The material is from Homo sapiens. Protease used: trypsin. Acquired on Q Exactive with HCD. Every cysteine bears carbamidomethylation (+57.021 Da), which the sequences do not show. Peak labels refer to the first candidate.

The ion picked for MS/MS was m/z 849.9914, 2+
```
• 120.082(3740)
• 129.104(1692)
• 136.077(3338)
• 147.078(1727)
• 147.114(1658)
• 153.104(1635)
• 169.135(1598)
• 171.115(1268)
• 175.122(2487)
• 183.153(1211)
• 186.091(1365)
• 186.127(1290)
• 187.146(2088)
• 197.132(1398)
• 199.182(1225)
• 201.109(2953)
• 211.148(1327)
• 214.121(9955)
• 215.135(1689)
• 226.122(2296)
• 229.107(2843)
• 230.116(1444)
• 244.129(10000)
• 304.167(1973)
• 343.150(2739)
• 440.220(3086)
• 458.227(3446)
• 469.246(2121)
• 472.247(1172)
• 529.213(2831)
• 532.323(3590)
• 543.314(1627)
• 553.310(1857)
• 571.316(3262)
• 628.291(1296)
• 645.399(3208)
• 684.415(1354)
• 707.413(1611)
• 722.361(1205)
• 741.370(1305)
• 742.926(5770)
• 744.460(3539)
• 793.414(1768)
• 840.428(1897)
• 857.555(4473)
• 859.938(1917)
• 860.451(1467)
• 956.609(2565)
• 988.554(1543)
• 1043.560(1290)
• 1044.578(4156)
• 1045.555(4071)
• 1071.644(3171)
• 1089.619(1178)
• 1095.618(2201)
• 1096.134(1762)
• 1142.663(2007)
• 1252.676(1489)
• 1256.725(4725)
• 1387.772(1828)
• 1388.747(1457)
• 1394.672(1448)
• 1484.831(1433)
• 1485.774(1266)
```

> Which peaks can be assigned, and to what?
147.114: y1 +K
532.323: y5
645.399: y6 +L
744.460: y7 +V
857.555: y8 +I
956.609: y9 +V
1071.644: y10 +D
1142.663: y11 +A
1256.725: y12 +N
1387.772: y13 +M
1484.831: y14 +P
742.926: y14²⁺
129.104: y1-H2O
197.132: b2-H2O
187.146: a2
529.213: internal PMNAD

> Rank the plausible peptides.
1. ITPMNADVIVLGLQSK (high, 99%)